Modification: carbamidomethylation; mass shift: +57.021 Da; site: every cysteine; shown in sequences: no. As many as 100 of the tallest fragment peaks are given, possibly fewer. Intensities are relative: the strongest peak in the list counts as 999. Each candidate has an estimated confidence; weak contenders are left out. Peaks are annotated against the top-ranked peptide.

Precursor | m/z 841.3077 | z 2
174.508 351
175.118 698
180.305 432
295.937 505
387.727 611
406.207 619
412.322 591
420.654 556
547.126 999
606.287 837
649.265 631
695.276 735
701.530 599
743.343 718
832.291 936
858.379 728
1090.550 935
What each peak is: 406.21 y3+, 547.13 b4-NH3+, 606.29 y5+, 743.34 y6+, 832.29 precursor-H2O++, 858.38 y7+
Leading candidate: QCCDMEDHAECVK (90%)
Formula: C63H100N20O26S4 | Calculated mass: 1680.6000 Da | Precursor error: +0.5 ppm | Share of listed intensity explained: 42% | Cleavages seen: 4 of 12 | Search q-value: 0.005 | Neutral mass: 1680.601 Da

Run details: The analysed material came from Salmo salar. Digestion of the proteins employed trypsin. Acquired on Q Exactive.